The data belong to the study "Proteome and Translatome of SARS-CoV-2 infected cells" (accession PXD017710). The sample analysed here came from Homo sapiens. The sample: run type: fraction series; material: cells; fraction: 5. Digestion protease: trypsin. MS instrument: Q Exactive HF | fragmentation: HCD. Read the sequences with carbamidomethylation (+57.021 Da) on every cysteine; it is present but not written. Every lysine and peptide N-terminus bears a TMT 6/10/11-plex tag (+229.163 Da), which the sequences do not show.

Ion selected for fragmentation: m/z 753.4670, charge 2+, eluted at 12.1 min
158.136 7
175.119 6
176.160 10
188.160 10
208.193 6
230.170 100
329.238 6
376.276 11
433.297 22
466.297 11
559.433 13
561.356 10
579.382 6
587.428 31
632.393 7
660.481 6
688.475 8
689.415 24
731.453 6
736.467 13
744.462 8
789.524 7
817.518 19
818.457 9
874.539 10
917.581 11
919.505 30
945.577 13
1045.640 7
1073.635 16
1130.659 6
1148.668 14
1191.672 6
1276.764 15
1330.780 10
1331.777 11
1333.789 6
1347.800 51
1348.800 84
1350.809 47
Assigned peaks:
376.276	y1 +K
433.297	y2 +G
561.356	y3 +Q
632.393	y4 +A
689.415	y5 +G
818.457	y6 +E
919.505	y7 +T
587.428	b1 +K
688.475	b2 +T
817.518	b3 +E
874.539	b4 +G
945.577	b5 +A
1073.635	b6 +Q
1130.659	b7 +G
559.433	a1
660.481	a2
789.524	a3
917.581	a5
1045.640	a6
744.462	p-18^2
230.170	tag ion
Call: KTEGAQGK
Match confidence: firm, 99%
Modifications: only the fixed ones | Order taken from the database: none